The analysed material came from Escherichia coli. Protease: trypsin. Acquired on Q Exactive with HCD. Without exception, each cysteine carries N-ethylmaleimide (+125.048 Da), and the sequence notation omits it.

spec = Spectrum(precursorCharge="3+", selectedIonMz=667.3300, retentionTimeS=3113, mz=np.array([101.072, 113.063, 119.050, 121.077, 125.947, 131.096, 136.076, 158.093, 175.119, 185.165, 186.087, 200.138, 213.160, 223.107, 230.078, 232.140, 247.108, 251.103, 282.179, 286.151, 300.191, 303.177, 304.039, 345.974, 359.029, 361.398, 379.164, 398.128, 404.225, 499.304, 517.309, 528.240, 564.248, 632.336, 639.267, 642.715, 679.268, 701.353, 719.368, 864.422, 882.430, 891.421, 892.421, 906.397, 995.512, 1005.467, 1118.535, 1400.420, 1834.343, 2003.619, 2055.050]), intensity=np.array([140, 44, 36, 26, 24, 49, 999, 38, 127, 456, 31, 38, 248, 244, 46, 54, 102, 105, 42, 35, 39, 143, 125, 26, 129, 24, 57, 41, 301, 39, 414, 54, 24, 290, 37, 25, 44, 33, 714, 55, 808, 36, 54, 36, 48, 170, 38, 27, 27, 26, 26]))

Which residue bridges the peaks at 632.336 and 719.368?
A difference of 87.032 is observed; it matches serine (S), residue mass 87.032.

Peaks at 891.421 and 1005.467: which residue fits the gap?
Between the peaks lies a gap of 114.046, matching asparagine (N), for which the residue mass is 114.043.

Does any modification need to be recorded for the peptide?
No.

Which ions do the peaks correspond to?
- y1 +R, 175.12
- y2 +G, 232.14
- y3 +A, 303.18
- y4 +T, 404.23
- y5 +L, 517.31
- y6 +D, 632.34
- y7 +S, 719.37
- y8 +Y, 882.43
- y9 +I, 995.51
- b2 +IV, 213.16
- b3 +S, 300.19
- b8, 891.42
- b9 +N, 1005.47
- y1-17, 158.09
- y3-17, 286.15
- y5-18, 499.30
- y7-18, 701.35
- y8-18, 864.42
- b3-18, 282.18
- a2, 185.17
- internal QG, 186.09
- internal SY-28, 223.11
- internal DN, 230.08
- internal SY, 251.10
- internal SYQ, 379.16
- Imm-Q, 101.07
- Imm-Y, 136.08

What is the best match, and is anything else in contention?
IVSYQGQDNIYSDLTAGR
Chance of being right: 0.99

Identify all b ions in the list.
b2, b3, b8 and b9.

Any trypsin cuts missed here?
No.

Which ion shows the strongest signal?
Peak m/z 136.076 -> Imm-Y: the immonium ion of tyrosine.